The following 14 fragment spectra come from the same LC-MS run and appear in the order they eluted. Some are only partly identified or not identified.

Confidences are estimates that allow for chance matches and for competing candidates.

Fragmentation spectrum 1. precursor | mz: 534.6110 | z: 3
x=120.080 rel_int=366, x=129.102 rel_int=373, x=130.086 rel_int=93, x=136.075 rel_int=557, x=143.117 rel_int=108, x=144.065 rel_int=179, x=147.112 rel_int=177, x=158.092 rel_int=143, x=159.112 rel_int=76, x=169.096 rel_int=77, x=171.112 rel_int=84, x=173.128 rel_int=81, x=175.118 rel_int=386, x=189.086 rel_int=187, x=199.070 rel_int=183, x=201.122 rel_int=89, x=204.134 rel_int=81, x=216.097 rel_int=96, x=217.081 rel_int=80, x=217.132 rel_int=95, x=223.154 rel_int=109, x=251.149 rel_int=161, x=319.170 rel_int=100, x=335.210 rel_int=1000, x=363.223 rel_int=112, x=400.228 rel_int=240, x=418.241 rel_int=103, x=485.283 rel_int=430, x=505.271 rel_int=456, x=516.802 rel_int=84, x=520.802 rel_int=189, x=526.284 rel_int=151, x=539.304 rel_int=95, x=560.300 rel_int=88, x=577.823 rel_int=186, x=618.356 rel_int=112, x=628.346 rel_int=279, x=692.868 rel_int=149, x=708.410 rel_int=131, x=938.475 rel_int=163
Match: HLSLSGDGNTLSVSGR selected as M+2, probability 0.90
Calculated mass: 1598.8012 Da | Backbone bonds with an ion: 6 of 15 | Protein's organism: Phaeodactylum tricornutum | Order taken from the database: H1-L2, S3-T10, S14-G15
Interpreted peaks: 175.118 [y(1)], 319.170 [y(3)], 418.241 [y(4)], 505.271 [y(5)], 618.356 [y(6)], 251.149 [b(2)], 158.092 [y(1)-NH3], 400.228 [y(4)-H2O], 217.132 [b(4)-H2O++], 223.154 [a(2)]

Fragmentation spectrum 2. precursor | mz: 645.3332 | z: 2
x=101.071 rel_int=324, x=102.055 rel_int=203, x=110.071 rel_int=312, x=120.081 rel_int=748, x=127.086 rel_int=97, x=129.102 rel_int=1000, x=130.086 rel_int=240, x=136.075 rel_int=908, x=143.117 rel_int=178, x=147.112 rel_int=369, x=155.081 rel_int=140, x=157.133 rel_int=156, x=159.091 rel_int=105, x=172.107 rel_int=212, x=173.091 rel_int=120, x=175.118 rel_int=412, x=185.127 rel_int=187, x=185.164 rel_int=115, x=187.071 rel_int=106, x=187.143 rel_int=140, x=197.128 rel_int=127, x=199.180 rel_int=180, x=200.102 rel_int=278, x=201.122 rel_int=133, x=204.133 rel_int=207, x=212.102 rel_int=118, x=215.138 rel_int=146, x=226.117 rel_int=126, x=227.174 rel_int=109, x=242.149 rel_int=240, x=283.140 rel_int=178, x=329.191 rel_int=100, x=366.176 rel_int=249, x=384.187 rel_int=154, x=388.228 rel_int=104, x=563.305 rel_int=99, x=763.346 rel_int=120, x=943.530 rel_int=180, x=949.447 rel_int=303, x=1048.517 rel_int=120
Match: [+57.0215]-AAAGQFALDAAAR, probability 0.25; alternatively something else, probability 0.75
Interpreted peaks: 175.118 [y(1)], 388.228 [y(4)], 200.102 [b(2)], 101.071 [a(1)], 172.107 [a(2)], 120.081 [imm F]

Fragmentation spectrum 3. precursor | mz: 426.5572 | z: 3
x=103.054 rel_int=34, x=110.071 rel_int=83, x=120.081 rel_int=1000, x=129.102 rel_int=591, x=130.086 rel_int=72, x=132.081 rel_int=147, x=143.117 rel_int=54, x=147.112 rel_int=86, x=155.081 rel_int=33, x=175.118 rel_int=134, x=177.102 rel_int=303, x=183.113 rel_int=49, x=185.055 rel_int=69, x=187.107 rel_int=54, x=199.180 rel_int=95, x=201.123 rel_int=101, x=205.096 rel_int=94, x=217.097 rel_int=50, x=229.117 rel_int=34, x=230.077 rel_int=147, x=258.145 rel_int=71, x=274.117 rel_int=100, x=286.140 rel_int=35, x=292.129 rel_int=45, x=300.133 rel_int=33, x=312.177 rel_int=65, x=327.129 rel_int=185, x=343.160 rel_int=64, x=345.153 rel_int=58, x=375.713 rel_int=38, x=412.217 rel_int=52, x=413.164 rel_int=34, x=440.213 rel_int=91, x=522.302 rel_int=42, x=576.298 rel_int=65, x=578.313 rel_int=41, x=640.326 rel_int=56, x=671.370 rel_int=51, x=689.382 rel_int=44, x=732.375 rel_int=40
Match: FGFGGKLC[+57.0215]VHR, probability 0.35; alternatively TVGGGDQTRKMK, probability 0.10; alternatively something else, probability 0.55
The evidence is split between these peptides.
Interpreted peaks, taking the likeliest candidate: 175.118 [y(1)], 312.177 [y(2)], 286.140 [y(4)++], 205.096 [b(2)], 576.298 [b(6)-H2O], 689.382 [b(7)-H2O], 177.102 [a(2)], 110.071 [imm H], 120.081 [imm F]

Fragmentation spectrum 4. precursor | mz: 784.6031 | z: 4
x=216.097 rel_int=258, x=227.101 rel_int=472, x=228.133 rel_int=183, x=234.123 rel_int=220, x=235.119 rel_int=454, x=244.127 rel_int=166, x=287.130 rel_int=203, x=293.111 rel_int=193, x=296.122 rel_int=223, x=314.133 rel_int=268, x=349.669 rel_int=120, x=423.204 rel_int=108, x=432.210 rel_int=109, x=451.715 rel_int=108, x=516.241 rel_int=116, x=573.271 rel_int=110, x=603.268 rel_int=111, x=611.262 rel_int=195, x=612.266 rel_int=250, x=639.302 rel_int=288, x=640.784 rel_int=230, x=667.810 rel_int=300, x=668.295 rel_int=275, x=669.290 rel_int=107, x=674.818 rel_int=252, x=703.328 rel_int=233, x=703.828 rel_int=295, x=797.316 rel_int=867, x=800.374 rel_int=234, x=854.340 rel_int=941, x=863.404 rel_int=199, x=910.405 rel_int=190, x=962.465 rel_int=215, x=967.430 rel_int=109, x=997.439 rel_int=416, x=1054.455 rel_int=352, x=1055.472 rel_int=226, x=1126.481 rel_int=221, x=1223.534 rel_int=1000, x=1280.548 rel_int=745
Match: HPGSHVTFVSNNAYE[+57.0215]NTPESLGEC[+57.0215]FER, probability 0.25; alternatively HPGSHVTFVSNNAYENTPESLGE[+57.0215]C[+57.0215]FER, probability 0.10; alternatively something else, probability 0.65
The site of the modification is ambiguous.
Interpreted peaks, taking the likeliest candidate: 611.262 [y(4)], 797.316 [y(6)], 910.405 [y(7)], 997.439 [y(8)], 1126.481 [y(9)], 1223.534 [y(10)], 612.266 [y(10)++], 235.119 [b(2)], 516.241 [b(5)], 863.404 [b(8)], 432.210 [b(8)++], 639.302 [b(12)++], 674.818 [b(13)++], 287.130 [y(2)-NH3], 603.268 [y(10)-H2O++], 349.669 [b(7)-H2O++], 423.204 [b(8)-H2O++], 573.271 [b(11)-H2O++], 216.097 [int(NT)], 227.101 [int(PE)], 296.122 [int(PES-H2O)], 314.133 [int(PES)]

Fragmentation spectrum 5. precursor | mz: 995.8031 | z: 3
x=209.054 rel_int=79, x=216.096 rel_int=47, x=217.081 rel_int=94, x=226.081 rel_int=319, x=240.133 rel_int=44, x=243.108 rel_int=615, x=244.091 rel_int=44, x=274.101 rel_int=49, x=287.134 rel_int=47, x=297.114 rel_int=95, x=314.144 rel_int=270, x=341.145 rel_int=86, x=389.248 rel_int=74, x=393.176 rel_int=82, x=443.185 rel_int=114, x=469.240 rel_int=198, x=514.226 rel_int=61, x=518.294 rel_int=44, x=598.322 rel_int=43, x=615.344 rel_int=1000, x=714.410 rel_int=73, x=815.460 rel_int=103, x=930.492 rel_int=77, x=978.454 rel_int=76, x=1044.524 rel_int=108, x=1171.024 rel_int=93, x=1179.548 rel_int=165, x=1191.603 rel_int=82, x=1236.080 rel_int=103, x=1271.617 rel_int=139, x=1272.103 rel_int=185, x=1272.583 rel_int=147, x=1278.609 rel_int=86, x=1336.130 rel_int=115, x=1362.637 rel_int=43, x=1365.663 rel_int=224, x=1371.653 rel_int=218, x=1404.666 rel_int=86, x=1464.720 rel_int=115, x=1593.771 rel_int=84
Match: NQAEALC[+57.0215]FEAEKEVSSFNDTVPENKK selected as M+1, probability 0.99
Calculated mass: 2983.3869 Da | Backbone bonds with an ion: 17 of 25 | Protein's organism: Phaeodactylum tricornutum | Order taken from the database: N1-Q2, C7-K12, N24-K26
Interpreted peaks: 389.248 [y(3)], 518.294 [y(4)], 615.344 [y(5)], 714.410 [y(6)], 815.460 [y(7)], 930.492 [y(8)], 1044.524 [y(9)], 1191.603 [y(10)], 1278.609 [y(11)], 1365.663 [y(12)], 1464.720 [y(13)], 1593.771 [y(14)], 1179.548 [y(20)++], 1236.080 [y(21)++], 1271.617 [y(22)++], 1336.130 [y(23)++], 1371.653 [y(24)++], 243.108 [b(2)], 314.144 [b(3)], 443.185 [b(4)], 514.226 [b(5)], 598.322 [y(5)-NH3], 1171.024 [y(20)-NH3++], 1362.637 [y(24)-H2O++], 226.081 [b(2)-NH3], 297.114 [b(3)-NH3], 216.096 [int(EN-CO)], 217.081 [int(DT)], 244.091 [int(EN)], 341.145 [int(PEN)], 469.240 [int(PENK)]

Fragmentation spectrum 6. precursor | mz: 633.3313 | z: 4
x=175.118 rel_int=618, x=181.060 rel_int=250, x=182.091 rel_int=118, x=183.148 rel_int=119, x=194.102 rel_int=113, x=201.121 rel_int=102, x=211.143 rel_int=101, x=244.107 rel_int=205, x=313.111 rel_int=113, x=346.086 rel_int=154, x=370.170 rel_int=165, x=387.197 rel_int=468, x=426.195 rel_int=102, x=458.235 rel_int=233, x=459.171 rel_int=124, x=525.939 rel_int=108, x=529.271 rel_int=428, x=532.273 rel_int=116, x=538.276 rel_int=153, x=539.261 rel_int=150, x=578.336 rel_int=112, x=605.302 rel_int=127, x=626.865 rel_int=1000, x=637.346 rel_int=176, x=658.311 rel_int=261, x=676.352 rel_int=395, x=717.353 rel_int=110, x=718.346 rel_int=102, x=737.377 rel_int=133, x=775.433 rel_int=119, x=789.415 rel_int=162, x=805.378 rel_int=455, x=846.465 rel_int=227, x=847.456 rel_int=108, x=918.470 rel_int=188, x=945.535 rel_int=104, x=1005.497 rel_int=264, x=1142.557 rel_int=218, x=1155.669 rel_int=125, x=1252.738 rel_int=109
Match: QALGWVYDKNLVHSLFEAAPDR selected as M+1, probability 0.90
Calculated mass: 2528.2812 Da | Backbone bonds with an ion: 9 of 21 | Protein's organism: Phaeodactylum tricornutum | Order taken from the database: Q1-V12, P20-D21
Interpreted peaks: 175.118 [y(1)], 387.197 [y(3)], 194.102 [y(3)++], 458.235 [y(4)], 529.271 [y(5)], 658.311 [y(6)], 805.378 [y(7)], 918.470 [y(8)], 1005.497 [y(9)], 1142.557 [y(10)], 370.170 [y(3)-NH3], 182.091 [b(2)-H2O], 538.276 [b(5)-H2O], 539.261 [b(5)-NH3], 637.346 [b(6)-H2O], 201.121 [int(SL)], 244.107 [int(GW)]

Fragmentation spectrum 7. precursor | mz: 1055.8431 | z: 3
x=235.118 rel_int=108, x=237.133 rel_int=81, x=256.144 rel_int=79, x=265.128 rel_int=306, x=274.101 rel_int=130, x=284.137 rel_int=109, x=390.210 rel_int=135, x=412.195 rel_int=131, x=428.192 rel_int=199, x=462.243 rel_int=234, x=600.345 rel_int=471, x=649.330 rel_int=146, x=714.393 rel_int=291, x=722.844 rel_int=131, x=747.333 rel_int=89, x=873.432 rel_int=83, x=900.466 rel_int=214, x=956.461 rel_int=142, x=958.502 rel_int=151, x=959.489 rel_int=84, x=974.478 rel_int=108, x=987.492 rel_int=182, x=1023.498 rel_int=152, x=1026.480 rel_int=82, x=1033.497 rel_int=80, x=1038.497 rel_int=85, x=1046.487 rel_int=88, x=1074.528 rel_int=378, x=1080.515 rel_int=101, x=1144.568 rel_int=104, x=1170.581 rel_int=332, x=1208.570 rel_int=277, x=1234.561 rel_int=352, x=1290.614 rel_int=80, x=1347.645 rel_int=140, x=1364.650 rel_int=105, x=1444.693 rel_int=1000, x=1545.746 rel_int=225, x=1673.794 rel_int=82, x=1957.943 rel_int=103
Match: ASDLM[+15.9949]NVPHVQPWQTPLC[+57.0215]SSWNPLSQR selected as M+1, probability 0.98
Calculated mass: 3163.4968 Da | Backbone bonds with an ion: 15 of 26 | Protein's organism: Phaeodactylum tricornutum | Order taken from the database: A1-D3, L4-V7, P8-V10, P12-W13, P23-L24, S25-R27
Interpreted peaks: 390.210 [y(3)], 600.345 [y(5)], 714.393 [y(6)], 900.466 [y(7)], 987.492 [y(8)], 1074.528 [y(9)], 1234.561 [y(10)], 1347.645 [y(11)], 1444.693 [y(12)], 722.844 [y(12)++], 1545.746 [y(13)], 1673.794 [y(14)], 274.101 [b(3)], 747.333 [b(7)], 1080.515 [b(10)], 1208.570 [b(11)], 1144.568 [b(11)-CH4SO], 235.118 [int(PH)], 237.133 [int(HV)], 256.144 [int(PW-CO)], 284.137 [int(PW)], 412.195 [int(QPW)], 462.243 [int(PHVQ)]

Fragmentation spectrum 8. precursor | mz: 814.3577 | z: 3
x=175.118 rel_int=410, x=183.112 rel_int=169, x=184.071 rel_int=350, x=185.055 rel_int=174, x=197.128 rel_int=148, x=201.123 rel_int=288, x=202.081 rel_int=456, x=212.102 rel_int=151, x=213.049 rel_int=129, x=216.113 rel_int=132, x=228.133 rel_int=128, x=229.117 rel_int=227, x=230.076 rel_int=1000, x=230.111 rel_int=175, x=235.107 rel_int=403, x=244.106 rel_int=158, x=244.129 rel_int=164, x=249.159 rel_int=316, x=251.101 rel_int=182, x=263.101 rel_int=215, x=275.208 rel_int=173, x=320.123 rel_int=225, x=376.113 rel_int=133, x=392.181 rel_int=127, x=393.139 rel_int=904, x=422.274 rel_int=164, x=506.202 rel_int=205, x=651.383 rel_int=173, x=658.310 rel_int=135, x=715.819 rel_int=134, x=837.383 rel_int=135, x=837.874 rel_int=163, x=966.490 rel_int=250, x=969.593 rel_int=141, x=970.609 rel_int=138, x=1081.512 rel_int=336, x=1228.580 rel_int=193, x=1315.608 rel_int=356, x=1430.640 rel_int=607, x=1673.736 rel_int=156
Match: NDYIDFGWDSFDEE[+57.0215]TQFKK, probability 0.35; alternatively NDYIDFGWDSFDE[+57.0215]ETQFKK, probability 0.35; alternatively something else, probability 0.30
The site of the modification is ambiguous.
Interpreted peaks, taking the likeliest candidate: 275.208 [y(2)], 422.274 [y(3)], 651.383 [y(5)], 966.490 [y(7)], 1081.512 [y(8)], 1228.580 [y(9)], 1315.608 [y(10)], 658.310 [y(10)++], 1430.640 [y(11)], 715.819 [y(11)++], 1673.736 [y(13)], 230.076 [b(2)], 393.139 [b(3)], 213.049 [b(2)-NH3], 376.113 [b(3)-NH3], 202.081 [a(2)], 201.123 [int(ID-CO)], 212.102 [int(TQ-H2O)], 216.113 [int(GW-CO)], 229.117 [int(ID)], 230.111 [int(TQ)], 235.107 [int(SF)], 244.106 [int(GW)], 263.101 [int(DF)], 320.123 [int(DFG)], 392.181 [int(DYI)], 506.202 [int(DFGW)]

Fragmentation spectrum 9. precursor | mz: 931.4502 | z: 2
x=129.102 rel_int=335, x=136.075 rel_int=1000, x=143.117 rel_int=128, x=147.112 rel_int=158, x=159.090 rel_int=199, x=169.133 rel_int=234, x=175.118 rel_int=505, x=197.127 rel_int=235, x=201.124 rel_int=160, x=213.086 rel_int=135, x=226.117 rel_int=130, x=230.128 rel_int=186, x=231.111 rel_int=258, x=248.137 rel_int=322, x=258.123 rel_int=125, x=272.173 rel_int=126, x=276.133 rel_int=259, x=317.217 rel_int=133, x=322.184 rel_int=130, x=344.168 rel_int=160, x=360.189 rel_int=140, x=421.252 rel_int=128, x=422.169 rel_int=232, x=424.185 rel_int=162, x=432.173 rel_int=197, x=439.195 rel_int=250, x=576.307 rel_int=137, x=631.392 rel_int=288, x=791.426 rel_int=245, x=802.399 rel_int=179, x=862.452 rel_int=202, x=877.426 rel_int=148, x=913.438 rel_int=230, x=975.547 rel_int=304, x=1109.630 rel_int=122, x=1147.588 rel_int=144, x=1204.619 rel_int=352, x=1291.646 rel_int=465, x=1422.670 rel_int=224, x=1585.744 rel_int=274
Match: QFYMSGGDLAC[+57.0215]PIVFR selected as M+1, probability 0.90
Calculated mass: 1859.8699 Da | Backbone bonds with an ion: 12 of 15 | Protein's organism: Phaeodactylum tricornutum | Order taken from the database: Q1-F2, G7-D8, P12-I13
Interpreted peaks: 175.118 [y(1)], 322.184 [y(2)], 421.252 [y(3)], 631.392 [y(5)], 791.426 [y(6)], 862.452 [y(7)], 975.547 [y(8)], 1147.588 [y(10)], 1204.619 [y(11)], 1291.646 [y(12)], 1422.670 [y(13)], 1585.744 [y(14)], 276.133 [b(2)], 439.195 [b(3)], 258.123 [b(2)-H2O], 422.169 [b(3)-NH3], 248.137 [a(2)], 136.075 [imm Y]

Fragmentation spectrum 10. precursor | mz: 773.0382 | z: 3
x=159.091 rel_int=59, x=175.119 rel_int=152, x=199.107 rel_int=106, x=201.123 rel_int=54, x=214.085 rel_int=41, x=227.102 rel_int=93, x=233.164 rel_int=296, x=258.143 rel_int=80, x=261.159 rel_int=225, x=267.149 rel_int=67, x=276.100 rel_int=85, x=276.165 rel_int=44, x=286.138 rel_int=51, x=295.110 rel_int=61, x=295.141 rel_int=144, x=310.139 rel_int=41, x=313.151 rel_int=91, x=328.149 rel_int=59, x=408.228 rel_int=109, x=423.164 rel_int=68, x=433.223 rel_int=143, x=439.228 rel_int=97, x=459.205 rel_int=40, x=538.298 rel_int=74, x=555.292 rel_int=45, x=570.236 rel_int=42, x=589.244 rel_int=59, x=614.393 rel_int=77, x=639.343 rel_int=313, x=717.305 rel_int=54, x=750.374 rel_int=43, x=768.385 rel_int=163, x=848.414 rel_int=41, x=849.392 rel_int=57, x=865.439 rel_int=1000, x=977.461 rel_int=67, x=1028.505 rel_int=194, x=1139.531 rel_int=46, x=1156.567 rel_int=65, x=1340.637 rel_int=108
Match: FLFFFM[+15.9949]QPSQYPETVYTR, probability 0.75; alternatively something else, probability 0.25
Interpreted peaks: 175.119 [y(1)], 276.165 [y(2)], 439.228 [y(3)], 538.298 [y(4)], 639.343 [y(5)], 768.385 [y(6)], 865.439 [y(7)], 433.223 [y(7)++], 1028.505 [y(8)], 1156.567 [y(9)], 1340.637 [y(11)], 261.159 [b(2)], 408.228 [b(3)], 555.292 [b(4)], 849.392 [b(6)], 977.461 [b(7)], 750.374 [y(6)-H2O], 848.414 [y(7)-NH3], 1139.531 [y(9)-NH3], 233.164 [a(2)], 199.107 [int(PE-CO)], 201.123 [int(TV)], 227.102 [int(PE)], 267.149 [int(FF-CO)], 276.100 [int(M[+15.9949]Q)], 295.110 [int(FM[+15.9949])], 295.141 [int(FF)], 310.139 [int(PET-H2O)], 313.151 [int(QPS)], 328.149 [int(PET)], 570.236 [int(FFM[+15.9949]Q)], 589.244 [int(FFFM[+15.9949])]

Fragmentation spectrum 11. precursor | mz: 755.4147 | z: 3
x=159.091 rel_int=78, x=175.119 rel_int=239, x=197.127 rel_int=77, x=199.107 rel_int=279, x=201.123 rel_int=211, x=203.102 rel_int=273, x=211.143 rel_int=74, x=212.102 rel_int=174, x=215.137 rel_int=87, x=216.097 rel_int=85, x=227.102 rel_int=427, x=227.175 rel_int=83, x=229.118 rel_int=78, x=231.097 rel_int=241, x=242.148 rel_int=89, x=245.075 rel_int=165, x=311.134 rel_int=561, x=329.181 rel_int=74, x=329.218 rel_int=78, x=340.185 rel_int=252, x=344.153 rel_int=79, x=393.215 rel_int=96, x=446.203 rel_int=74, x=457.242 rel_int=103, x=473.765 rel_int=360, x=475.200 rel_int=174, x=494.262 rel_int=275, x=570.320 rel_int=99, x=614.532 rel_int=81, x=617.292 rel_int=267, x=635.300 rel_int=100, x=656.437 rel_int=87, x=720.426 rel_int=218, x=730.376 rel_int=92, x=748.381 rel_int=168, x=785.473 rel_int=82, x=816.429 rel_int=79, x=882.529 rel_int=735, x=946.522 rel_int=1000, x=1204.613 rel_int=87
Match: TEGSFLIQTNLLPEILTM[+15.9949]VK selected as M+1, probability 0.90
Calculated mass: 2262.2181 Da | Backbone bonds with an ion: 8 of 19 | Protein's organism: Phaeodactylum tricornutum | Order taken from the database: T1-E2, G3-L6, Q8-L11, P13-E14, M18-K20
Interpreted peaks: 393.215 [y(3)], 494.262 [y(4)], 720.426 [y(6)], 946.522 [y(8)], 473.765 [y(8)++], 231.097 [b(2)], 635.300 [b(6)], 748.381 [b(7)], 1204.613 [b(11)], 329.218 [y(3)-CH4SO], 785.473 [y(7)-CH4SO], 882.529 [y(8)-CH4SO], 617.292 [b(6)-H2O], 730.376 [b(7)-H2O], 203.102 [a(2)], 197.127 [int(LT-H2O)], 199.107 [int(PE-CO)], 211.143 [int(LP)], 215.137 [int(LT)], 216.097 [int(TN)], 227.102 [int(PE)], 227.175 [int(LI)], 242.148 [int(IQ)], 329.181 [int(TNL)], 340.185 [int(LPE)], 344.153 [int(QTN)]

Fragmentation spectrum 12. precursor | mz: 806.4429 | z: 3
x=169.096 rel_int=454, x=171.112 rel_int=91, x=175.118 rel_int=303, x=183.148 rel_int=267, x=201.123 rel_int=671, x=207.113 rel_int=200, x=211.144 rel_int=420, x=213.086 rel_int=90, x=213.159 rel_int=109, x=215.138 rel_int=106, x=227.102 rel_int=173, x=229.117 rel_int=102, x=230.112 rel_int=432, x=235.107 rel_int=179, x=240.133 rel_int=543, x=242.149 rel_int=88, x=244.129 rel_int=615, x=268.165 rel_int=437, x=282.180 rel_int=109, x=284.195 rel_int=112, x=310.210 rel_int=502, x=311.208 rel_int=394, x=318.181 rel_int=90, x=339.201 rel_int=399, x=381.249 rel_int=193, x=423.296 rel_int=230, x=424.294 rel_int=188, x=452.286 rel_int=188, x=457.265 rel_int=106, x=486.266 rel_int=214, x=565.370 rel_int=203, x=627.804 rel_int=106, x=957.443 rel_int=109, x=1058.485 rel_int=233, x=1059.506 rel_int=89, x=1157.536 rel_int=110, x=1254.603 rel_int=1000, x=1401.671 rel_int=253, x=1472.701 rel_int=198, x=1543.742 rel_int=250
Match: APAVLPLVLAAFPSIEWIH[+57.0215]C[+57.0215]R, probability 0.50; alternatively APAVLPLVLAAFPSIE[+57.0215]WIHC[+57.0215]R, probability 0.25; alternatively something else, probability 0.25
The site of the modification is ambiguous.
Interpreted peaks, taking the likeliest candidate: 175.118 [y(1)], 957.443 [y(6)], 1157.536 [y(8)], 1254.603 [y(9)], 627.804 [y(9)++], 1401.671 [y(10)], 1472.701 [y(11)], 1543.742 [y(12)], 169.096 [b(2)], 240.133 [b(3)], 339.201 [b(4)], 452.286 [b(5)], 311.208 [a(4)], 424.294 [a(5)], 268.165 [int(PAV)], 284.195 [int(AVL)], 310.210 [int(VLP)], 381.249 [int(PAVL)], 423.296 [int(VLPL)], 565.370 [int(PLVLAA)]

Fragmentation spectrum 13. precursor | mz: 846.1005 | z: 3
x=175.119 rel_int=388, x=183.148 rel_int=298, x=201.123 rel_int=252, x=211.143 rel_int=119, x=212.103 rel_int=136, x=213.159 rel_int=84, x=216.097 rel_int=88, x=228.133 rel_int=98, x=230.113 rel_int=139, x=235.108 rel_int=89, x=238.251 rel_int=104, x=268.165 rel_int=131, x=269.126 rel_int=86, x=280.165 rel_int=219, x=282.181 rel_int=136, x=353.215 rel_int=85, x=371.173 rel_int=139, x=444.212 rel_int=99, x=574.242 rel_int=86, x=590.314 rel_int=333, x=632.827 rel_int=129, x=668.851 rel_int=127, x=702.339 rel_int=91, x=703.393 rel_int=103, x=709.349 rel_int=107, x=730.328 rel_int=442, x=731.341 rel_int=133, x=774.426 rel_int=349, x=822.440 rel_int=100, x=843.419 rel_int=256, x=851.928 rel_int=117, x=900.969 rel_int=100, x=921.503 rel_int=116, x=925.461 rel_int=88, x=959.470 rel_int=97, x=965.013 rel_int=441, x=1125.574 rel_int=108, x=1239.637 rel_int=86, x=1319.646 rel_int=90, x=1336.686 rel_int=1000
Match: WGC[+57.0215]AVGVLVSAVPNGFFALGGSELK selected as M+1, probability 0.90
Calculated mass: 2534.2992 Da | Backbone bonds with an ion: 10 of 24 | Protein's organism: Phaeodactylum tricornutum | Order taken from the database: W1-V5, G6-V7, V9-V12, G15-F16, G20-K25
Interpreted peaks: 590.314 [y(6)], 703.393 [y(7)], 774.426 [y(8)], 921.503 [y(9)], 1125.574 [y(11)], 1239.637 [y(12)], 1336.686 [y(13)], 668.851 [y(13)++], 574.242 [b(5)], 730.328 [b(7)], 843.419 [b(8)], 1319.646 [y(13)-NH3], 702.339 [a(7)], 212.103 [int(PN)], 213.159 [int(VL)], 228.133 [int(AVG)], 268.165 [int(AVP)], 269.126 [int(PNG)]

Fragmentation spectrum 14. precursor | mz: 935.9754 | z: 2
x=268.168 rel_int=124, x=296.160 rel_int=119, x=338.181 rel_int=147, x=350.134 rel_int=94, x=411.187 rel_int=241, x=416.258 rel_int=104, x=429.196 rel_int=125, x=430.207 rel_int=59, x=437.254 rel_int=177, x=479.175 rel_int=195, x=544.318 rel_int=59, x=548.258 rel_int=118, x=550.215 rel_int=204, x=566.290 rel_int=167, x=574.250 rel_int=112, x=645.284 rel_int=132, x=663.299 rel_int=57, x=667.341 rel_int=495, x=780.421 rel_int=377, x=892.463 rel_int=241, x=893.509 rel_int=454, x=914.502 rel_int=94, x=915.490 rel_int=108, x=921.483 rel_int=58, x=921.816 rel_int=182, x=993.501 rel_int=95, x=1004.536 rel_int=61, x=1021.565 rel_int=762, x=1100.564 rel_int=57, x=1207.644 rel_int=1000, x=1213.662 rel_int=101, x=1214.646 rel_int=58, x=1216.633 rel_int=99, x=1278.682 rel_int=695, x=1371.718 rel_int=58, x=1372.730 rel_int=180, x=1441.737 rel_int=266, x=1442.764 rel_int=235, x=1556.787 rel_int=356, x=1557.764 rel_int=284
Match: EAIDYAWQLLTEVYR selected as M+1, probability 0.99
Calculated mass: 1868.9309 Da | Backbone bonds with an ion: 11 of 14 | Protein's organism: Phaeodactylum tricornutum | Order taken from the database: E1-I3, Y14-R15
Interpreted peaks: 338.181 [y(2)], 437.254 [y(3)], 566.290 [y(4)], 667.341 [y(5)], 780.421 [y(6)], 893.509 [y(7)], 1021.565 [y(8)], 1207.644 [y(9)], 1278.682 [y(10)], 1441.737 [y(11)], 1556.787 [y(12)], 429.196 [b(4)], 663.299 [b(6)], 1004.536 [y(8)-NH3], 296.160 [b(3)-H2O], 411.187 [b(4)-H2O], 574.250 [b(5)-H2O], 645.284 [b(6)-H2O], 350.134 [int(DYA)]

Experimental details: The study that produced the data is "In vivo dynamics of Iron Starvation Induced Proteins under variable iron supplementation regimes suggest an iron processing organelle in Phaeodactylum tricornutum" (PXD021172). The sample was obtained from Phaeodactylum tricornutum. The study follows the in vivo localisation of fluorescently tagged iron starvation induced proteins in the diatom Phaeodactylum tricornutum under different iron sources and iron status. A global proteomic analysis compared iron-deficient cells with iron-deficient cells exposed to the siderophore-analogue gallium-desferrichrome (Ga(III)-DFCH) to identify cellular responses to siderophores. Cells grown in Mf medium, then 3 days iron-deficient ± 1 µM Ga(III)-DFCH; sonication with digitonin, acetone precipitation, trypsin digestion, ZipTip desalting; nanoLC C18 50 cm, 2 h gradient, Q Exactive Plus, HCD Top20 DDA. Cleaved with trypsin. Spectra were acquired on Q Exactive Plus.